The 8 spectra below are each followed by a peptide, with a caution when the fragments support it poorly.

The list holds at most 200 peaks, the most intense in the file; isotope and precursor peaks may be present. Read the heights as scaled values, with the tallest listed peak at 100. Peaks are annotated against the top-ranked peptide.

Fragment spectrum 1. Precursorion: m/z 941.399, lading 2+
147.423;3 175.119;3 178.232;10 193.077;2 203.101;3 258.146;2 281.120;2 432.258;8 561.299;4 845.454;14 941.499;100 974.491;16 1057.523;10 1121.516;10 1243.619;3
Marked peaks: 175.119 is y1 +R | 432.258 is y4 +GTV | 561.299 is y5 +E | 845.454 is y8 +GQV | 974.491 is y9 +E | 1057.523 is y10-CH4SO | 203.101 is a2 | 258.146 is internal-GTV
Peptide call: TEDDNWM[Oxidation]EGQVEGTVR
Posterior probability: 90%
Elemental formula: C76H116N22O32S | Intensity explained: 32% | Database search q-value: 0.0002 | From protein: ArfGAP with SH3 domain, ANK repeat and PH domain-containing protein isoform X1 (LOC113496317, A0A7E5VSN5)

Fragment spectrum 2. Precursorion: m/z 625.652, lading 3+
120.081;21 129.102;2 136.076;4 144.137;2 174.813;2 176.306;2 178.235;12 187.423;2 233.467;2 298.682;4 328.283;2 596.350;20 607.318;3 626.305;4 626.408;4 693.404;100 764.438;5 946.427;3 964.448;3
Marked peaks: 596.350 is y5 | 298.682 is y5++ | 693.404 is y6 +P | 764.438 is y7 +A | 964.448 is b10 | 946.427 is b10-H2O | 120.081 is F immonium | 136.076 is Y immonium
Peptide call: AAYQAETGTAFAPPVQPR
Posterior probability: 60%

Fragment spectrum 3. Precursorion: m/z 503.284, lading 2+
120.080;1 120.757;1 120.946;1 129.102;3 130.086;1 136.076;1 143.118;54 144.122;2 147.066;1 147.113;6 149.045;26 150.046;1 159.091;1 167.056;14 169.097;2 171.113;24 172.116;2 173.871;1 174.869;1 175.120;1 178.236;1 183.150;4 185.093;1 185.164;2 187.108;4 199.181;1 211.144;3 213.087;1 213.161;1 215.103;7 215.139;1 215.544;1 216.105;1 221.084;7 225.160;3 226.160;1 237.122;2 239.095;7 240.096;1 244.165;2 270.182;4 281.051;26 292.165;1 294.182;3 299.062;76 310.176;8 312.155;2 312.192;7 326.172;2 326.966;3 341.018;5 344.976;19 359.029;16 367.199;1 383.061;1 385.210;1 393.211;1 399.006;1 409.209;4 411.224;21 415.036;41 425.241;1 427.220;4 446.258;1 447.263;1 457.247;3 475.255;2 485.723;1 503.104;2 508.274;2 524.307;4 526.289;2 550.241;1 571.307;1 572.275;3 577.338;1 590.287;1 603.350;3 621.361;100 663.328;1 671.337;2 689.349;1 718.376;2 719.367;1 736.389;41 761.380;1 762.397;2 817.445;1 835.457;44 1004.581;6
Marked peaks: 147.113 is y1 +K | 310.176 is y2 +Y | 411.224 is y3 +T | 524.307 is y4 +I | 621.361 is y5 +P | 736.389 is y6 +D | 835.457 is y7 +V | 171.113 is b2 +GL | 270.182 is b3 +V | 385.210 is b4 +D | 129.102 is y1-H2O | 130.086 is y1-NH3 | 292.165 is y2-H2O | 393.211 is y3-H2O | 603.350 is y5-H2O | 718.376 is y6-H2O | 719.367 is y6-NH3 | 817.445 is y7-H2O | 367.199 is b4-H2O | 577.338 is b6-H2O | 143.118 is a2 | 183.150 is internal-PI-CO | 185.093 is internal-DP-CO | 185.164 is internal-LV-CO | 187.108 is internal-VD-CO | 211.144 is internal-PI | 213.087 is internal-DP | 213.161 is internal-LV | 215.103 is internal-VD | 215.139 is internal-IT | 294.182 is internal-PIT-H2O | 312.155 is internal-VDP | 312.192 is internal-PIT | 326.172 is internal-DPI | 425.241 is internal-LVDP | 427.220 is internal-DPIT | 475.255 is internal-PITY | 136.076 is Y immonium | 144.122 is a2 isotope | 172.116 is b2 isotope | 216.105 is internal-VD isotope
Peptide call: GLVDPITYK
Posterior probability: 99%
Elemental formula: C47H76N10O14 | Intensity explained: 56% | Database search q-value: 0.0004 | From protein: Uncharacterized protein LOC113494126 isoform X1 (LOC113494126, A0A7E5VIJ3)

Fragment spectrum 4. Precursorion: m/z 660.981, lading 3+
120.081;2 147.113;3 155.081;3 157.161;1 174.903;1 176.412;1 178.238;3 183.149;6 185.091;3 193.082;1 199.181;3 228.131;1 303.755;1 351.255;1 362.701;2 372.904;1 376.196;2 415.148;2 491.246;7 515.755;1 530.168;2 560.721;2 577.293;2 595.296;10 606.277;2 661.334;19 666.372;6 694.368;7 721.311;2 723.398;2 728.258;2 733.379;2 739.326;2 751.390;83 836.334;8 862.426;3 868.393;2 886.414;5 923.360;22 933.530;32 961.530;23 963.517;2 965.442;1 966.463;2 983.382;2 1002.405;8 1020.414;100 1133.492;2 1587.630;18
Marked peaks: 147.113 is y1 +K | 491.246 is y5 | 606.277 is y6 +D | 721.311 is y7 +D | 836.334 is y8 +D | 923.360 is y9 +S | 1020.414 is y10 +P | 1133.492 is y11 +L | 595.296 is b5 | 694.368 is b6 +V | 751.390 is b7 +G | 376.196 is b7++ | 961.530 is b9 +PL | 1002.405 is y10-H2O | 577.293 is b5-H2O | 733.379 is b7-H2O | 666.372 is a6 | 723.398 is a7 | 933.530 is a9 | 155.081 is internal-GP | 185.091 is internal-PS | 415.148 is internal-PSDD | 120.081 is F immonium
Peptide call: RFFGSVGPLPSDDDAGSEK
Posterior probability: 99%
Elemental formula: C86H129N23O31 | Intensity explained: 80% | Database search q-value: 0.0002 | From protein: Protein furry isoform X1 (LOC113504291, A0A7E5WQ86)

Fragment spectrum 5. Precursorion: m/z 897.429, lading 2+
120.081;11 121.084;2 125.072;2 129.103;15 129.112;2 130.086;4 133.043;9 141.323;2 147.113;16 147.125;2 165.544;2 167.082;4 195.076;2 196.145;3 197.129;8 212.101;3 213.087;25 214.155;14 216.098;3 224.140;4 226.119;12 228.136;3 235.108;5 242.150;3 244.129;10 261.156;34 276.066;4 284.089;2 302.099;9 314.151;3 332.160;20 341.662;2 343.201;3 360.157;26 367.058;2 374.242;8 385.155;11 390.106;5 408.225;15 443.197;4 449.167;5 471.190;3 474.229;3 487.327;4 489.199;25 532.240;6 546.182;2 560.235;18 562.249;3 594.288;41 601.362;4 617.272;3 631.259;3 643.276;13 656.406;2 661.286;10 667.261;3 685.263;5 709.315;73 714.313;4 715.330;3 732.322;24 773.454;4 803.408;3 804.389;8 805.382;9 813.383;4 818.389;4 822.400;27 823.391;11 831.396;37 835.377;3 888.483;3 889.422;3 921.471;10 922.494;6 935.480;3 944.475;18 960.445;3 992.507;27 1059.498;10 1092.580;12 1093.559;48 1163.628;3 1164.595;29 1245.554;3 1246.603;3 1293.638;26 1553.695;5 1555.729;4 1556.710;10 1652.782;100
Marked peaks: 147.113 is y1 +K | 261.156 is y2 +N | 374.242 is y3 +L | 487.327 is y4 +L | 601.362 is y5 +N | 773.454 is y7 +AT | 888.483 is y8 +D | 1092.580 is y10 +GF | 1163.628 is y11 +A | 242.150 is b2 +QL | 631.259 is b5 +C[Carbamidomethyl]DN | 129.103 is y1-H2O | 130.086 is y1-NH3 | 244.129 is y2-NH3 | 224.140 is b2-H2O | 385.155 is b3-NH3 | 685.263 is b6-NH3 | 214.155 is a2 | 120.081 is F immonium | 133.043 is C(cam) immonium | 121.084 is F immonium isotope
Peptide call: QLC[Carbamidomethyl]DNAGFDATNLLNK
Posterior probability: 99%
Elemental formula: C75H120N22O27S | Intensity explained: 18% | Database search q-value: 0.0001

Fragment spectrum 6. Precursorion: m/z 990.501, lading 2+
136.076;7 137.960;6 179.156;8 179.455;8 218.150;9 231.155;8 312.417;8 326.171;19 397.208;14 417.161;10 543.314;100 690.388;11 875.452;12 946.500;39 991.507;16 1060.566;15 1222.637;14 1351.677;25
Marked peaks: 218.150 is y2 +AK | 543.314 is y5 +PDL | 690.388 is y6 +F | 875.452 is y8 +NA | 946.500 is y9 +A | 1222.637 is y11 +YI | 1351.677 is y12 +E | 326.171 is b3-H2O | 397.208 is b4-H2O | 417.161 is internal-TEAD | 136.076 is Y immonium
Peptide call: LTEADVEYIANAFPDLAK
Posterior probability: 90%
Elemental formula: C90H138N20O30 | Intensity explained: 79% | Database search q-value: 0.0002 | From protein: RB1-inducible coiled-coil protein 1 isoform X1 (LOC113501058, A0A7E5WB03)

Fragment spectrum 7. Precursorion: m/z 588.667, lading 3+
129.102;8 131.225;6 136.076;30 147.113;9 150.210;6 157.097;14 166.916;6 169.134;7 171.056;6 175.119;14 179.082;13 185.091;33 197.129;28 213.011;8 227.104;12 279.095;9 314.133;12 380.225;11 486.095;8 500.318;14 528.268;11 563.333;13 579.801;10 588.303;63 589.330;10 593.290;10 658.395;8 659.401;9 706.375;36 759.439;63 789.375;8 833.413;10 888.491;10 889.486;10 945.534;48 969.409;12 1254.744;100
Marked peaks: 147.113 is y1 +K | 500.318 is y4 +PQK | 658.395 is y6 +SA | 759.439 is y7 +T | 380.225 is y7++ | 945.534 is y9 +SV | 1254.744 is y12 +PVI | 185.091 is b2 +SP | 314.133 is b3 +E | 706.375 is b7 | 129.102 is y1-H2O | 888.491 is b9-H2O | 157.097 is a2 | 169.134 is internal-PV-CO | 197.129 is internal-PV | 227.104 is internal-PE | 889.486 is b9-H2O isotope
Peptide call: SPEPVPVISVTSAPQKK
Posterior probability: 99%
Elemental formula: C79H134N20O25 | Intensity explained: 62% | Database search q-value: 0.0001 | From protein: Transcription factor AP-4 (LOC113497378, A0A7E5VWL8)

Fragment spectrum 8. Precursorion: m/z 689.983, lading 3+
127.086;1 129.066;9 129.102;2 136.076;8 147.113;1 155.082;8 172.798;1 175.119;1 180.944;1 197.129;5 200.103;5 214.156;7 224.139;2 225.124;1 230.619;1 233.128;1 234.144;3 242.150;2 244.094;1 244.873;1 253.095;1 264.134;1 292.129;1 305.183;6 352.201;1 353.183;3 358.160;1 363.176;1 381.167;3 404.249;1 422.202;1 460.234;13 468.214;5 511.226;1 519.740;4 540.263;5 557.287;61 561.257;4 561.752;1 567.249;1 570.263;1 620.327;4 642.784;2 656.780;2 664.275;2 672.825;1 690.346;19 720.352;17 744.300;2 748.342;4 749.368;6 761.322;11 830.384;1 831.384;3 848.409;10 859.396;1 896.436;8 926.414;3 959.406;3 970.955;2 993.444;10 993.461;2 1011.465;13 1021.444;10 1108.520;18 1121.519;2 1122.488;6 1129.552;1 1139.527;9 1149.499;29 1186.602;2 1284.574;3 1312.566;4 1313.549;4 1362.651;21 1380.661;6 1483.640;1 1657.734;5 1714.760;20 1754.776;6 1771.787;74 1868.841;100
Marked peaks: 175.119 is y1 +R | 460.234 is y4 +PMG | 230.619 is y4++ | 557.287 is y5 +P | 720.352 is y6 +Y | 848.409 is y7 +Q | 1011.465 is y8 +Y | 1108.520 is y9 +P | 1657.734 is y13 | 1714.760 is y14 +G | 1771.787 is y15 +G | 1868.841 is y16 +P | 129.066 is b2 +GA | 200.103 is b3 +A | 540.263 is y5-NH3 | 831.384 is y7-NH3 | 1754.776 is y15-NH3 | 926.414 is y16-NH3++ | 127.086 is internal-PG-CO | 155.082 is internal-PG | 264.134 is internal-YQ-CO | 292.129 is internal-YQ | 136.076 is Y immonium
Peptide call: GAAPGGYDRDPYQYPPMGR
Posterior probability: 99%
Elemental formula: C91H130N26O28S | Intensity explained: 61% | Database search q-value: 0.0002 | From protein: RNA-binding protein 4.1-like isoform X1 (LOC113504925, A0A7E5WR67)

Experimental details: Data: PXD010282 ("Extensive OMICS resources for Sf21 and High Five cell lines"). The study covers Spodoptera frugiperda and Trichoplusia ni. Peptides were produced with trypsin as the protease. Fragments with a clear isotope pattern were recalculated as singly charged ions.